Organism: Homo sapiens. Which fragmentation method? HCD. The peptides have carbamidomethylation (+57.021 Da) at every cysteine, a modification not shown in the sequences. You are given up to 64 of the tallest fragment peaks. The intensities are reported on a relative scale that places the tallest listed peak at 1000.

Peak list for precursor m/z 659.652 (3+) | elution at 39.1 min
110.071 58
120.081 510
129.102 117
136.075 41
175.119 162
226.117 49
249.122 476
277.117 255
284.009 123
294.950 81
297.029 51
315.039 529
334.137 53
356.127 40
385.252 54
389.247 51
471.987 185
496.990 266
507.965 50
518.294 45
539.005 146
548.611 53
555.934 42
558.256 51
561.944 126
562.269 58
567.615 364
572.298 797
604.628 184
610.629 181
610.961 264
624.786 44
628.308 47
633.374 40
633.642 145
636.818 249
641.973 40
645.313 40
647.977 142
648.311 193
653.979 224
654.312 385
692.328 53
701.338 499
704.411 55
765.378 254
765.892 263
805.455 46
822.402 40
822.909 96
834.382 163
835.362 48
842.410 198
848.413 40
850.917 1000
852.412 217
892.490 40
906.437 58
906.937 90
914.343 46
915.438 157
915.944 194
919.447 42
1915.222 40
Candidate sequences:
1. FEGNKEEPGRWEELTR	very high, 99%
Modifications: none
Formula: C86H129N25O29
Theoretical neutral mass: 1975.9388 Da
Explained intensity: 63%
From protein: Neural cell adhesion molecule L1-like protein (CHL1, O00533)
Protein positions: 649-664
Protein's organism: Homo sapiens
Observed mass: 1975.934 Da
Marked peaks: Imm-F = 120.081, y1 = 175.119, a2 = 249.122, b2 = 277.117, b3 = 334.137, y3 = 389.247, y4 = 518.294, y13 3+ = 548.611, b5-H2O = 558.256, y14 3+ = 567.615, y9 2+ = 572.298, y15 3+ = 610.629, y15 3+ 13C = 610.961, y10-NH3 2+ = 628.308, y10 2+ = 636.818, prec-NH3 3+ = 653.979, prec-NH3 3+ 13C = 654.312, y11-H2O 2+ = 692.328, y11 2+ = 701.338, y12 2+ = 765.378, y13 2+ = 822.402, y14-NH3 2+ = 842.410, y14 2+ = 850.917, y15-H2O 2+ = 906.437, y15-NH3 2+ = 906.937, y15 2+ = 915.438, y15 2+ 13C = 915.944